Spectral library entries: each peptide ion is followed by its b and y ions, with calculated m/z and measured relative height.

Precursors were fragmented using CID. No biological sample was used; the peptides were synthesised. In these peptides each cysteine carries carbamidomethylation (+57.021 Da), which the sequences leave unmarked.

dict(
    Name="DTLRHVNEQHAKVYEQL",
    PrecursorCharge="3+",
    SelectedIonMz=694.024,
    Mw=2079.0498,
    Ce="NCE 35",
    ions={243.6372: (0.03, "b4(2+)"), 260.1605: (0.06, "y2"), 312.1666: (0.03, "b5(2+)"), 361.7008: (0.03, "b6(2+)"), 389.2031: (0.03, "y3"), 418.7223: (0.07, "b7(2+)"), 483.2436: (0.10, "b8(2+)"), 486.2671: (0.08, "b4"), 494.2665: (0.08, "y8(2+)"), 547.2729: (0.44, "b9(2+)"), 552.2664: (0.10, "y4"), 558.2958: (0.07, "y9(2+)"), 615.8024: (0.22, "b10(2+)"), 622.8171: (0.07, "y10(2+)"), 623.3260: (0.15, "b5"), 651.3348: (0.50, "y5"), 679.8386: (0.29, "y11(2+)"), 715.3684: (0.17, "b12(2+)"), 722.3944: (0.11, "b6"), 729.3728: (0.06, "y12(2+)"), 764.9026: (0.18, "b13(2+)"), 779.4298: (0.12, "y6"), 797.9023: (0.06, "y13(2+)"), 836.4373: (0.08, "b7"), 846.4343: (0.47, "b14(2+)"), 850.4669: (0.18, "y7"), 875.9528: (0.12, "y14(2+)"), 910.9556: (1.00, "b15(2+)"), 932.4948: (0.03, "y15(2+)"), 965.4799: (0.21, "b8"), 974.9849: (0.36, "b16(2+)"), 987.5258: (0.12, "y8"), 1093.5385: (0.15, "b9"), 1230.5974: (0.03, "b10"), 1301.6345: (0.03, "b11")}
)

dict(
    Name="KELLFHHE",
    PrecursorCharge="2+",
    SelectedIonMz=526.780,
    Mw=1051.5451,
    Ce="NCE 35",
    ions={242.6601: (0.03, "b4(2+)"), 258.1448: (0.18, "b2"), 285.1194: (0.79, "y2"), 371.2289: (0.18, "b3"), 398.2110: (0.08, "y6(2+)"), 422.1783: (0.38, "y3"), 453.2532: (1.00, "b7(2+)"), 462.7323: (0.79, "y7(2+)"), 484.3130: (0.28, "b4"), 569.2466: (0.51, "y4"), 631.3813: (0.26, "b5"), 682.3307: (0.44, "y5"), 768.4403: (0.85, "b6"), 795.4148: (0.79, "y6"), 905.4992: (0.10, "b7"), 924.4574: (0.85, "y7")}
)

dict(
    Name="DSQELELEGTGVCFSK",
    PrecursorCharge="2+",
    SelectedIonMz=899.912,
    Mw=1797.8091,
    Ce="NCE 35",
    ions={331.1248: (0.08, "b3"), 381.2133: (0.10, "y3"), 428.2051: (0.03, "y8(2+)"), 460.1674: (0.08, "b4"), 541.2439: (0.59, "y4"), 549.2684: (0.03, "y10(2+)"), 573.2515: (0.22, "b5"), 613.7897: (0.03, "y11(2+)"), 640.3123: (0.41, "y5"), 670.3317: (0.07, "y12(2+)"), 697.3338: (0.53, "y6"), 702.2941: (0.31, "b6"), 734.8530: (0.10, "y13(2+)"), 798.3815: (0.31, "y7"), 815.3781: (0.36, "b7"), 842.3984: (0.05, "y15(2+)"), 855.4029: (1.00, "y8"), 944.4207: (0.49, "b8"), 984.4455: (0.51, "y9"), 1001.4422: (0.15, "b9"), 1097.5295: (0.39, "y10"), 1102.4899: (0.32, "b10"), 1159.5114: (0.07, "b11"), 1226.5721: (0.25, "y11"), 1258.5797: (0.51, "b12"), 1339.6562: (0.14, "y12"), 1418.6104: (0.12, "b13"), 1468.6989: (0.25, "y13"), 1565.6788: (0.08, "b14"), 1652.7108: (0.08, "b15")}
)

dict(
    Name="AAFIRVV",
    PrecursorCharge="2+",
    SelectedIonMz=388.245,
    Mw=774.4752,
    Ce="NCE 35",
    ions={118.0863: (0.02, "y1"), 143.0815: (0.18, "b2"), 217.1547: (0.02, "y2"), 290.1499: (0.16, "b3"), 317.2078: (1.00, "y5(2+)"), 329.7054: (0.04, "b6(2+)"), 352.7263: (0.03, "y6(2+)"), 373.2558: (0.18, "y3"), 403.2340: (0.06, "b4"), 486.3398: (0.33, "y4"), 559.3351: (0.03, "b5"), 633.4083: (0.81, "y5"), 658.4035: (0.09, "b6"), 704.4454: (0.02, "y6")}
)

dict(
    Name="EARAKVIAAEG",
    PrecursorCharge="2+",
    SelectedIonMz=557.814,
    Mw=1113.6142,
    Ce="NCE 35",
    ions={201.0870: (0.13, "b2"), 205.0819: (0.05, "y2"), 276.1190: (0.10, "y3"), 328.1979: (0.01, "b6(2+)"), 347.1561: (0.11, "y4"), 357.1881: (0.08, "b3"), 379.7240: (0.01, "y8(2+)"), 384.7400: (0.18, "b7(2+)"), 420.2585: (0.13, "b8(2+)"), 428.2252: (0.11, "b4"), 455.7771: (0.56, "b9(2+)"), 460.2402: (0.14, "y5"), 493.2931: (1.00, "y10(2+)"), 520.2984: (0.87, "b10(2+)"), 655.3886: (0.31, "b6"), 687.4036: (0.02, "y7"), 758.4407: (0.04, "y8"), 768.4727: (0.68, "b7"), 839.5098: (0.49, "b8"), 910.5469: (0.27, "b9")}
)

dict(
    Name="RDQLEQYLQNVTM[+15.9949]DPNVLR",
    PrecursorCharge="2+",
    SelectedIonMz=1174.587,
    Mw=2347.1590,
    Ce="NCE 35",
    ions={598.3671: (1.00, "y5"), 642.3206: (0.05, "b5"), 770.3792: (0.02, "b6"), 933.4424: (0.01, "b7"), 1046.5265: (0.02, "b8"), 1387.6964: (0.02, "b11"), 1706.8530: (0.03, "y14"), 1750.8065: (0.63, "b14")}
)

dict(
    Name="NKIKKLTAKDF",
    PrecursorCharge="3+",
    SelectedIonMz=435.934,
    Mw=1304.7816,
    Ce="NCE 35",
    ions={166.0863: (0.20, "y1"), 242.6657: (0.07, "b4(2+)"), 243.1452: (0.13, "b2"), 281.1132: (0.09, "y2"), 306.7132: (0.33, "b5(2+)"), 347.6921: (0.20, "y6(2+)"), 356.2292: (0.30, "b3"), 363.2552: (0.46, "b6(2+)"), 409.2082: (0.20, "y3"), 411.7396: (0.44, "y7(2+)"), 413.7791: (0.35, "b7(2+)"), 449.2976: (0.11, "b8(2+)"), 475.7871: (0.22, "y8(2+)"), 480.2453: (0.20, "y4"), 484.3242: (0.13, "b4"), 513.3452: (0.26, "b9(2+)"), 532.3292: (1.00, "y9(2+)"), 570.8586: (0.69, "b10(2+)"), 581.2930: (0.44, "y5"), 596.3766: (0.11, "y10(2+)"), 612.4191: (0.07, "b5"), 694.3770: (0.24, "y6"), 725.5032: (0.04, "b6"), 822.4720: (0.07, "y7")}
)